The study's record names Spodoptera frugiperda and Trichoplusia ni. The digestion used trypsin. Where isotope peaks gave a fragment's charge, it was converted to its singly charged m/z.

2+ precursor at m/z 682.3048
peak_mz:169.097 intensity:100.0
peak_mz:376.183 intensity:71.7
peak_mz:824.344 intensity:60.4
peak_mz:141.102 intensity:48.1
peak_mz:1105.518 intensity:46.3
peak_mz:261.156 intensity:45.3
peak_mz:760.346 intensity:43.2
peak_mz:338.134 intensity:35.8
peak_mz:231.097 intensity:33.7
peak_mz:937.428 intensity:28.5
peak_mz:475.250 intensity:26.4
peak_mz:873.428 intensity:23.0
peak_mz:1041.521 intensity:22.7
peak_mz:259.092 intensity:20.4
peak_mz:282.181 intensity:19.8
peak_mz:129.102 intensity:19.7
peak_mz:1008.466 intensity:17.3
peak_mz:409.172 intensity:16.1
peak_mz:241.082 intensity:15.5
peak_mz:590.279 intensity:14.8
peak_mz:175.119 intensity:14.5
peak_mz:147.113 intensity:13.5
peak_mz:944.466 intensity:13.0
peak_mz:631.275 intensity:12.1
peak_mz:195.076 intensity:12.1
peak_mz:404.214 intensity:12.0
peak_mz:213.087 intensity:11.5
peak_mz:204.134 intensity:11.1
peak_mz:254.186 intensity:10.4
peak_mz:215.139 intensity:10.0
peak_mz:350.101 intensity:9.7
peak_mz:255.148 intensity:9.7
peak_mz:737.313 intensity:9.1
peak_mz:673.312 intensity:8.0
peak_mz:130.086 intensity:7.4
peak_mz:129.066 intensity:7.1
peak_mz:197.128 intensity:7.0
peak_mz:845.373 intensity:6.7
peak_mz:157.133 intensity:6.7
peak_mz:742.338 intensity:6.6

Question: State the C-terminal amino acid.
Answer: That is lysine (K).

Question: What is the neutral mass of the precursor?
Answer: The neutral mass is 1362.595 Da, from (m/z − 1.00728) × 2.

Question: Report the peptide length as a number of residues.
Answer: Length: 13 residues.

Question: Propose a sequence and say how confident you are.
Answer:
1. EEPAISM[+15.9949]DVN[+0.9840]GGK - 99%

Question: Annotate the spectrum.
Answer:
internal-PA 169.097
y4 376.183
y8 824.344
internal-PA-CO 141.102
y11 1105.518
y3 261.156
y8-CH4SO 760.346
b3-H2O 338.134
a2 231.097
y9 937.428
y5 475.250
y9-CH4SO 873.428
y11-CH4SO 1041.521
b2 259.092
internal-PAI 282.181
y1-H2O 129.102
y10 1008.466
b4-H2O 409.172
b2-H2O 241.082
y6 590.279
y1 147.113
y10-CH4SO 944.466
internal-PAISM[+15.9949]D 631.275
y2 204.134
internal-SM[+15.9949]D 350.101
y7 737.313
y7-CH4SO 673.312
y1-NH3 130.086

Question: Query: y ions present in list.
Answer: y1, y2, y3, y4, y5, y6, y7, y8, y9, y10 and y11.

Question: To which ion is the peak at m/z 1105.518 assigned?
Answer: m/z 1105.518 is y11: the last 11 residues (PAISMDVNGGK), charge 1+.

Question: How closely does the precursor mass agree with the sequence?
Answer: Theoretical m/z = 682.3059, thus error = -1.7 ppm.